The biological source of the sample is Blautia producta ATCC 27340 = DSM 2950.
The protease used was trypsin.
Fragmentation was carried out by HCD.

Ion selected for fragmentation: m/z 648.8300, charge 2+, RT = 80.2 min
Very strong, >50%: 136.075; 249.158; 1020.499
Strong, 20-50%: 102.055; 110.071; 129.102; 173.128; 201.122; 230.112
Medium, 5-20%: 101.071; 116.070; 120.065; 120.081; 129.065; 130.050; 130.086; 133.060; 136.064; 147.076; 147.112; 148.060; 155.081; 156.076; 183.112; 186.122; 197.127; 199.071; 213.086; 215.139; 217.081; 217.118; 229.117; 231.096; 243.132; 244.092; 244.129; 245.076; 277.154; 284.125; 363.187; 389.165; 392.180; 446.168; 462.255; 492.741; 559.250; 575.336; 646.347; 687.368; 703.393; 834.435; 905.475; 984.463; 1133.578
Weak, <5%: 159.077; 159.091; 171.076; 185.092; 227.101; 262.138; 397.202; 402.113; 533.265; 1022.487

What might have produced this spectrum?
{"YLDAMQIVSEK": "high, 99%"}

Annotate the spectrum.
101.071 (immonium Q), 102.055 (immonium E), 129.102 (y1-H2O), 130.086 (y1-NH3), 136.075 (immonium Y), 147.112 (y1), 199.071 (SE-H2O internal), 201.122 (LD-CO internal), 217.081 (SE internal), 229.117 (LD internal), 249.158 (a2), 277.154 (b2), 363.187 (y3), 392.180 (b3), 446.168 (DAMQ internal), 462.255 (y4), 575.336 (y5), 703.393 (y6), 834.435 (y7), 905.475 (y8), 1020.499 (y9), 1133.578 (y10)

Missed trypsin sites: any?
Count: 0.